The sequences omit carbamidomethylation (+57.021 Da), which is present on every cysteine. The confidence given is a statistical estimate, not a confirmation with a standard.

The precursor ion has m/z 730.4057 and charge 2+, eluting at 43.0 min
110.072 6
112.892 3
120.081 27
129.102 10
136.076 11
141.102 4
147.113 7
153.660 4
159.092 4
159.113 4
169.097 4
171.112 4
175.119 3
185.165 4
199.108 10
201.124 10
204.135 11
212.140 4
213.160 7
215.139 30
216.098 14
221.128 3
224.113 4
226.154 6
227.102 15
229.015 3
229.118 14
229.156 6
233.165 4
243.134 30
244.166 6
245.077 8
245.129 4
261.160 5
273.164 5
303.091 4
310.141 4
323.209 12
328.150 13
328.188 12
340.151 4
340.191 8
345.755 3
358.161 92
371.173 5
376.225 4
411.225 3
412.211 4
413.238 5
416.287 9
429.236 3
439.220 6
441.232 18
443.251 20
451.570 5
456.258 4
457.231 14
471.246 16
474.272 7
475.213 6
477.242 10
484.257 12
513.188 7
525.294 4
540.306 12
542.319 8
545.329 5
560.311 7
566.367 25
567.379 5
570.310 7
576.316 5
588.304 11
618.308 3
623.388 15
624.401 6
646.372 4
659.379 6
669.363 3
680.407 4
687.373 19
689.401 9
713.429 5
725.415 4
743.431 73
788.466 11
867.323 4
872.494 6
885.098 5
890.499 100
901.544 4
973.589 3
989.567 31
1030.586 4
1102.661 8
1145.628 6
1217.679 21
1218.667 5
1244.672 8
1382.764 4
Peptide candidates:
* LEDLVFPTEIVGK (prob. 0.99)
Modifications: none | Error: -0.1 ppm | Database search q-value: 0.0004 | Organism: Saccharomyces cerevisiae | Neutral mass: 1458.797 Da
Annotation: 120.081 -> imm(F), 129.102 -> y1-H2O, 147.113 -> y1, 171.112 -> internal PT-CO, 185.165 -> internal LV-CO, 199.108 -> internal PT, 201.124 -> internal DL-CO, 204.135 -> y2, 213.160 -> internal LV, 215.139 -> a2, 229.118 -> internal DL, 243.134 -> b2, 245.077 -> internal ED, 245.129 -> internal FP, 310.141 -> internal PTE-H2O, 328.150 -> internal PTE, 328.188 -> internal DLV, 340.151 -> b3-H2O, 358.161 -> b3, 416.287 -> y4, 441.232 -> internal PTEI, 443.251 -> a4, 457.231 -> internal EDLV, 471.246 -> b4, 540.306 -> internal PTEIV, 542.319 -> a5, 545.329 -> y5, 570.310 -> b5, 646.372 -> y6, 725.415 -> y7-H2O, 743.431 -> y7, 872.494 -> y8-H2O, 890.499 -> y8, 989.567 -> y9, 1102.661 -> y10, 1217.679 -> y11

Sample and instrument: Origin (species): Saccharomyces cerevisiae. Sample details: material: affinity-purified protein complexes from cell lysate; medium: YPD rich medium; time: grown to OD600 1.0; extract: anti-FLAG or IgG bead affinity purification, on-bead trypsin digest. Protein digestion was performed with trypsin. MS2 spectra: HCD, acquired on Q Exactive HF.